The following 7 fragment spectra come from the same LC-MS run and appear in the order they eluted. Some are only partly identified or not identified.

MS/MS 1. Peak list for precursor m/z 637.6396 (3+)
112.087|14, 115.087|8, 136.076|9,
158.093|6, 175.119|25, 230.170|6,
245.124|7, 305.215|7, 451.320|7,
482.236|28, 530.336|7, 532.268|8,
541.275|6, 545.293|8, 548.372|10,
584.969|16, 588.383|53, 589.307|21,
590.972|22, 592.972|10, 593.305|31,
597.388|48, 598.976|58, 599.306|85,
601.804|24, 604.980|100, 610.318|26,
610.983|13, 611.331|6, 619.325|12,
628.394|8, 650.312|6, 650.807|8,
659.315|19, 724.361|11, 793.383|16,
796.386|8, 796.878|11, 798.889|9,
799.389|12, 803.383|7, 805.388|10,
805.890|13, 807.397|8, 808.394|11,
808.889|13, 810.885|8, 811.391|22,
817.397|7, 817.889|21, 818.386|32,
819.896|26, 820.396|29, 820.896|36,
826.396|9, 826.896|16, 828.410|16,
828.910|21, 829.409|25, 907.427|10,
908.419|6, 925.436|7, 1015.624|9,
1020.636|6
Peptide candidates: {"[+304.2071]-S[+79.9663]SDRRNSLEGYSR": "likely, 70%", "[+304.2071]-SS[+79.9663]DRRNSLEGYSR": "unlikely, 25%"}
The doubt is over which residue is modified.
Precursor neutral mass: 1909.897 Da
Annotated peaks for the first candidate: y1 +R 175.119, y4 +GYS 482.236, y6 +LE 724.361, y7 +S 811.391, y8 +N 925.436, y9^2+ +R 541.275, y10^2+ +R 619.325, y1-NH3 158.093, y2-NH3 245.124, y7-H2O 793.383, y8-H2O 907.427, y8-NH3 908.419, y9-H2O^2+ 532.268, y10-H2O^2+ 610.318, b7-H3PO4^2+ 545.293, precursor-H3PO4^3+ 604.980, imm. R-NH3 112.087, imm. Y 136.076, intact tag 305.215

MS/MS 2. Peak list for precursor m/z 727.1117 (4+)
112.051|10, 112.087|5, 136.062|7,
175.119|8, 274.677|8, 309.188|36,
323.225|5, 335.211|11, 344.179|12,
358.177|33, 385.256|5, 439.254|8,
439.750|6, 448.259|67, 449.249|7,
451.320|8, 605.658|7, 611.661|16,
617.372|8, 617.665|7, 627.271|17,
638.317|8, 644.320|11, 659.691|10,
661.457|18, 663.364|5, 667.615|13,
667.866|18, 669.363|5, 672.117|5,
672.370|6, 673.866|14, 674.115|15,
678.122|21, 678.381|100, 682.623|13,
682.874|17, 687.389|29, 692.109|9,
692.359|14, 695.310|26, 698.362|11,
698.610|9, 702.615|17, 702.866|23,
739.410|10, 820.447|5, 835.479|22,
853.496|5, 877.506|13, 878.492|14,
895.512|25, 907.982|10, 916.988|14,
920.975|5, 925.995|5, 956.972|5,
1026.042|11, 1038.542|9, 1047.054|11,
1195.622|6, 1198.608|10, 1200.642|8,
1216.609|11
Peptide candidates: {"[+304.2071]-SRS[+79.9663]PITTNHRPS[+79.9663]PDPEQRPLR": "likely, 70%", "[+304.2071]-SRS[+79.9663]PITT[+79.9663]NHRPSPDPEQRPLR": "unlikely, 10%", "[+304.2071]-SRS[+79.9663]PIT[+79.9663]TNHRPSPDPEQRPLR": "unlikely, 10%"}
The doubt is over which residue is modified.
Precursor neutral mass: 2904.418 Da
Annotated peaks for the first candidate: y1 +R 175.119, y3 +PL 385.256, y5^2+ +QR 335.211, y7 +PE 895.512, y7^2+ 448.259, b2^2+ +[+304.2071]-SR 274.677, b3^2+ +S[+79.9663] 358.177, y7-H2O 877.506, y7-NH3 878.492, y7-H2O^2+ 439.254, y7-NH3^2+ 439.750, y18-H3PO4^2+ 1047.054, b3-H3PO4 617.372, b3-H3PO4^2+ 309.188, b14-H3PO4^2+ 956.972, precursor-H3PO4^4+ 702.615, imm. R-NH3 112.087, precursor-H3PO4^4+ isotope 702.866

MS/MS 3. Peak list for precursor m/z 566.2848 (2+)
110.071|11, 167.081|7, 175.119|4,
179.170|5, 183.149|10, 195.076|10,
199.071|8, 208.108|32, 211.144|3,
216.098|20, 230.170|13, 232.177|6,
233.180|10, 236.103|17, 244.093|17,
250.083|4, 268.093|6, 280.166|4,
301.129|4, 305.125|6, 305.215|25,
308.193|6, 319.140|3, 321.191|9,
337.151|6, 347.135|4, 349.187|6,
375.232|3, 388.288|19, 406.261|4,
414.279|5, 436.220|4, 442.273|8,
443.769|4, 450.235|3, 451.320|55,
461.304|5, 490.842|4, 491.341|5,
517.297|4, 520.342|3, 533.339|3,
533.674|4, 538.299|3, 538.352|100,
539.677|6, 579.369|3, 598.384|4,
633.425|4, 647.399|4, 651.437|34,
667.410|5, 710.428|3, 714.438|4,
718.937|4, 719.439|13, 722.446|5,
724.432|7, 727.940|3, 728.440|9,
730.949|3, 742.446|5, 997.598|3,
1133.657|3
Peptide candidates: {"[+42.0106]-SSS[+79.9663]PLSK[+304.2071]": "possible, 60%", "[+42.0106]-SS[+79.9663]SPLSK[+304.2071]": "unlikely, 25%", "[+42.0106]-S[+79.9663]SSPLSK[+304.2071]": "unlikely, 10%"}
The doubt is over which residue is modified.
Precursor neutral mass: 1130.555 Da
Annotated peaks for the first candidate: y1 +K[+304.2071] 451.320, y2 +S 538.352, y3 +L 651.437, y2-H2O 520.342, y3-H2O 633.425, b2-H2O 199.071, precursor-H3PO4^2+ 517.297, intact tag 305.215

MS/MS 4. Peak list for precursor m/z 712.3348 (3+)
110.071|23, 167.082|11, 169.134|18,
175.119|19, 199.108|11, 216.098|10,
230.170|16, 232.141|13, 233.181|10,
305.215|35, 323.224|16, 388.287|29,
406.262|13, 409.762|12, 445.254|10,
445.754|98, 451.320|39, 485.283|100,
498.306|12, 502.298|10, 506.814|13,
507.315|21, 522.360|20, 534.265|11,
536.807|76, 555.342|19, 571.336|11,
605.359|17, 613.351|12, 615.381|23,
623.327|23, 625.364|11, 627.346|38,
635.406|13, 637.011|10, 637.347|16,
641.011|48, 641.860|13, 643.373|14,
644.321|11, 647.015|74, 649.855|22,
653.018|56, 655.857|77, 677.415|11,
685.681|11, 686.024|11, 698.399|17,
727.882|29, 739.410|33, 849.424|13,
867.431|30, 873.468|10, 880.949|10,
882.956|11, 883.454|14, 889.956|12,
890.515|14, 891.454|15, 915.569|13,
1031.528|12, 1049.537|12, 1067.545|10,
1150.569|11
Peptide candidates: {"[+304.2071]-RVTNDIS[+79.9663]PESS[+79.9663]PGVGR": "likely, 75%", "[+304.2071]-RVTNDIS[+79.9663]PES[+79.9663]SPGVGR": "unlikely, 10%"}
The doubt is over which residue is modified.
Precursor neutral mass: 2133.983 Da
Annotated peaks for the first candidate: y1 +R 175.119, y2 +G 232.141, y5 +PGV 485.283, b5^2+ 445.754, b6^2+ +I 502.298, y9-H3PO4 867.431, b5-NH3 873.468, b7-H3PO4^2+ 536.807, b9-H3PO4^2+ 649.855, intact tag 305.215

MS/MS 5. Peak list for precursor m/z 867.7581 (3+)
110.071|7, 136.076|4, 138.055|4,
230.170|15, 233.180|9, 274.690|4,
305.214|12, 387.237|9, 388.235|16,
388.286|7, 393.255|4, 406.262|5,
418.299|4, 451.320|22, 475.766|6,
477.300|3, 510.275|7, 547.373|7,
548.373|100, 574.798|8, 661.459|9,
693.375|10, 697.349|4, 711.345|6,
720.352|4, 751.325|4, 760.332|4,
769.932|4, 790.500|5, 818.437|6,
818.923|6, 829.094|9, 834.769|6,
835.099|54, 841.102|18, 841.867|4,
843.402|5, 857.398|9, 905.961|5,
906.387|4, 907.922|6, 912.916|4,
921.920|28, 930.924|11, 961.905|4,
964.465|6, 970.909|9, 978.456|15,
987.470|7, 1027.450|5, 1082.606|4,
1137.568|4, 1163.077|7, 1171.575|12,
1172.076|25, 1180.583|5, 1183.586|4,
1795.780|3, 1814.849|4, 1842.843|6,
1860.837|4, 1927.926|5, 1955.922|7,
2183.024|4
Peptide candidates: {"[+304.2071]-TASETRS[+79.9663]EGSEYEEIPK[+304.2071]": "probable, 95%"}
Share of listed intensity explained: 60% | Precursor neutral mass: 2600.252 Da | Residues the ladder does not order: S3-E4, T5-R6, S7-E11
Annotated peaks: y1 +K[+304.2071] 451.320, y2 +P 548.373, y2^2+ 274.690, y3 +I 661.459, y4 +E 790.500, y6 +YE 1082.606, b1 +[+304.2071]-T 406.262, b2 +A 477.300, b4 +SE 693.375, b6^2+ +TR 475.766, b11^2+ 760.332, b12^2+ +Y 841.867, b13^2+ +E 906.387, b14^2+ +E 970.909, b15^2+ +I 1027.450, y4-NH3^2+ 387.237, y13-H3PO4^2+ 905.961, b7-H3PO4^2+ 510.275, b8-H3PO4^2+ 574.798, b11-H3PO4^2+ 711.345, b11-H2O^2+ 751.325, b13-H3PO4^2+ 857.398, b14-H3PO4 1842.843, b14-H3PO4^2+ 921.920, b14-H2O^2+ 961.905, b15-H3PO4 1955.922, b15-H3PO4^2+ 978.456, precursor-H3PO4^3+ 835.099, imm. Y 136.076, intact tag 305.214

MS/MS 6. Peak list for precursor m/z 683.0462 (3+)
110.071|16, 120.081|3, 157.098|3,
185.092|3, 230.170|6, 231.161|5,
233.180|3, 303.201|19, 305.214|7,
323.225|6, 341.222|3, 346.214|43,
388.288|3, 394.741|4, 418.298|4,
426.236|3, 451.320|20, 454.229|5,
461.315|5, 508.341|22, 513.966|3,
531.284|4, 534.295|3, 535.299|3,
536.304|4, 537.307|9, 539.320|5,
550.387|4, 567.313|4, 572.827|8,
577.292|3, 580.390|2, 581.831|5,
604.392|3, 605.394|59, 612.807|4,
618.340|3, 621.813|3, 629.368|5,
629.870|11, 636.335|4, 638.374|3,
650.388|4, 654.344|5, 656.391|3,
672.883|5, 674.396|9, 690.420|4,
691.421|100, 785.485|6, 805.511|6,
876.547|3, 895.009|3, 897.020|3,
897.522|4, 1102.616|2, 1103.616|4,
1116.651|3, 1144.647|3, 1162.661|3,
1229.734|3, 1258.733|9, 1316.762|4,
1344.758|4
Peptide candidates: {"[+304.2071]-RFT[+79.9663]PPSTALSPGK[+304.2071]": "confident, 99%"}
Share of listed intensity explained: 73% | Precursor neutral mass: 2046.117 Da | Residues the ladder does not order: F2-T3, P4-T7, L9-S10
Annotated peaks: y1 +K[+304.2071] 451.320, y2 +G 508.341, y3 +P 605.394, y3^2+ 303.201, y5 +LS 805.511, y6 +A 876.547, y10 1258.733, y10^2+ 629.870, b1 +[+304.2071]-R 461.315, b1^2+ 231.161, b8^2+ 621.813, b3-H3PO4 691.421, b3-H3PO4^2+ 346.214, b4-H3PO4^2+ 394.741, b7-H3PO4^2+ 537.307, b7-H2O^2+ 577.292, b8-H3PO4 1144.647, b8-H3PO4^2+ 572.827, b8-H2O^2+ 612.807, b9-H3PO4^2+ 629.368, b10-H3PO4 1344.758, b10-H3PO4^2+ 672.883, a2 580.390, precursor-H3PO4^3+ 650.388, int PS-CO 157.098, int PS 185.092, int PPSTA 454.229, int PPSTAL 567.313, imm. F 120.081, intact tag 305.214

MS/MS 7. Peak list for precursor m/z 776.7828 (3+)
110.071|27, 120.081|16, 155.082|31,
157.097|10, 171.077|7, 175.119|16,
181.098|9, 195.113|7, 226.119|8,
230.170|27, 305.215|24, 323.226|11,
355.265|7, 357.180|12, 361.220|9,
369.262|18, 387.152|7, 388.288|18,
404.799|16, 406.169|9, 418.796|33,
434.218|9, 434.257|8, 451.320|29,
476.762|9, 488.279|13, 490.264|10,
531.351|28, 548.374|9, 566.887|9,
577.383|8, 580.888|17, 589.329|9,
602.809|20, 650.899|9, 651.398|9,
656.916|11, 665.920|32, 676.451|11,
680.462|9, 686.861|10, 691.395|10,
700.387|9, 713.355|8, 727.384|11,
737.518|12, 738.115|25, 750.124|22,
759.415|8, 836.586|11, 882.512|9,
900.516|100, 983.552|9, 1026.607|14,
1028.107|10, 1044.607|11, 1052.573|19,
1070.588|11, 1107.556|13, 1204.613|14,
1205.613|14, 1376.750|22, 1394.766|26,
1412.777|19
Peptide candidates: {"[+304.2071]-K[+304.2071]VPQVST[+79.9663]PTLVEVSR": "probable, 85%"}
Share of listed intensity explained: 37% | Precursor neutral mass: 2327.327 Da | Residues the ladder does not order: P3-Q4, S6-T7, P8-L10, V13-S14
Annotated peaks: y1 +R 175.119, y3 +VS 361.220, y4 +E 490.264, y5 +V 589.329, y8 +PTL 900.516, b1 +[+304.2071]-K[+304.2071] 737.518, b1^2+ 369.262, b2 +V 836.586, b2^2+ 418.796, b4^2+ +PQ 531.351, b5^2+ +V 580.888, y8-H2O 882.512, y9-H3PO4 983.552, y10-H3PO4 1070.588, y13-H3PO4 1394.766, b7-H3PO4^2+ 665.920, intact tag 305.215

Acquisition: In terms of species, the sample is from Homo sapiens. The protease used was trypsin. For these measurements the instrument was Orbitrap Exploris 480 and fragmentation was done by HCD.